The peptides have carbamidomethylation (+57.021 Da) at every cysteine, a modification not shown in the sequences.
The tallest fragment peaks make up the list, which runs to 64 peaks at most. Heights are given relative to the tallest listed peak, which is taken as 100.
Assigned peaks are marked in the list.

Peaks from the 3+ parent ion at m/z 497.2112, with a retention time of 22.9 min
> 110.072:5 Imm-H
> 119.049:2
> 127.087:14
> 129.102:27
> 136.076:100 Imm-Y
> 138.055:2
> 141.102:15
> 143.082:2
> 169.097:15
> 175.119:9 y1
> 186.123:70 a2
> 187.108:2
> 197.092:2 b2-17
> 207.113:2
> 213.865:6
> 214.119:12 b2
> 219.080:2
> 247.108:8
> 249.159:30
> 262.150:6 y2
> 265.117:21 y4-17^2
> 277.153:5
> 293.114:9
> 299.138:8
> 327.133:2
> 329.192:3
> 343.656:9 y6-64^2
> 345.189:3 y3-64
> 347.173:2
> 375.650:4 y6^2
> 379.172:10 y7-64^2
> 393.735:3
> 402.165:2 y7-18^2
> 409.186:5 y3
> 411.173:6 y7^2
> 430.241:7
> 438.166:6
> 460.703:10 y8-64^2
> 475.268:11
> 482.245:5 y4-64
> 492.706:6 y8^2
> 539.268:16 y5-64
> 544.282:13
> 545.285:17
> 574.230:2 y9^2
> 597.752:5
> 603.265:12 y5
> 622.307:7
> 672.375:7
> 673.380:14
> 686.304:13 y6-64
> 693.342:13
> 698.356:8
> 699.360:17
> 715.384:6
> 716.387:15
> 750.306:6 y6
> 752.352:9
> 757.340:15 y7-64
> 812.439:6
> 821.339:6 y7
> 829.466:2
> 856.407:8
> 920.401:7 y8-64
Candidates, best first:
- NVEYYAM[+15.9949]GHM[+15.9949]SR (confidence 0.99)
PTMs: oxidation on M7 and oxidation on M10; Theoretical neutral mass: 1488.6126 Da

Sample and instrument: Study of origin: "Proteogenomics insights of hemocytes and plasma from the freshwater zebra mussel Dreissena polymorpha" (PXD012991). The biological material was derived from Dreissena polymorpha. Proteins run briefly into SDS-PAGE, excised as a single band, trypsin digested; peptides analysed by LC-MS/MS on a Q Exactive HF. The sample was digested using trypsin.